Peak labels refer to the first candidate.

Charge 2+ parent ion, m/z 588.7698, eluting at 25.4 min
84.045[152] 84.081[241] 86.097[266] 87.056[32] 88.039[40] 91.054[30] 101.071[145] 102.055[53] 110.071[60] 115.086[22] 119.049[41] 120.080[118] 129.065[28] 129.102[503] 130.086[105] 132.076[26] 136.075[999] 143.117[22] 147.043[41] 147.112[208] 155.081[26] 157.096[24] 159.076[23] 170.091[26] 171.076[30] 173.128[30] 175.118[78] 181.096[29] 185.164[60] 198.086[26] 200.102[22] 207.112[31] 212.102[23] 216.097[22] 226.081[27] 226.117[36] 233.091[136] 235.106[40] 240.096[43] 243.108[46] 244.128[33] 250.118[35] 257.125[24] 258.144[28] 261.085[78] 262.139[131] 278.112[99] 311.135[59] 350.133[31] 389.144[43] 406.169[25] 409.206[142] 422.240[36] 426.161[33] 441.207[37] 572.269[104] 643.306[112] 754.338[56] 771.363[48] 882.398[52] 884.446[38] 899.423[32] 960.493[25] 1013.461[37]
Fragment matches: y1 +K at 147.11 | y2 +D at 262.14 | y3 +F at 409.21 | y4 +Y at 572.27 | y5 +A at 643.31 | y6 +Q at 771.36 | y7 +Q at 899.42 | y8 +N at 1013.46 | b2 +YN at 278.11 | b3 +Q at 406.17 | y1-H2O at 129.10 | y1-NH3 at 130.09 | y2-H2O at 244.13 | y6-NH3 at 754.34 | y7-NH3 at 882.40 | y7-H2O++ at 441.21 | b2-NH3 at 261.09 | b3-NH3 at 389.14 | a2 at 250.12 | internal QA at 200.10 | internal AY-CO at 207.11 | internal AY at 235.11 | internal NQ at 243.11 | internal QQ at 257.13 | internal YF at 311.14 | internal YFD at 426.16 | immonium Q-NH3 at 84.05 | immonium K-NH3 at 84.08 | immonium N at 87.06 | immonium D at 88.04 | immonium Q at 101.07 | immonium F at 120.08 | immonium Y at 136.08
Suggested sequence: YNQQAYFDK
P(correct): 0.99
Modifications: none
Elemental formula: C54H73N13O17
Cleavages seen: 8 of 8
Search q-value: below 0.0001
From protein: J domain-containing protein (PTTT1_LOCUS54256, A0A8J9XAK7)
Organism: Phaeodactylum tricornutum
Observed mass: 1175.525 Da
Order taken from the database: none

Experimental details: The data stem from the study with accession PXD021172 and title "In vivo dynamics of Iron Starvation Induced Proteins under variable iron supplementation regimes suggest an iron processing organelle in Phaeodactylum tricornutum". Species: Phaeodactylum tricornutum. Recorded for this sample: material: cells. For digestion, trypsin was used. The measurements were made on Q Exactive Plus.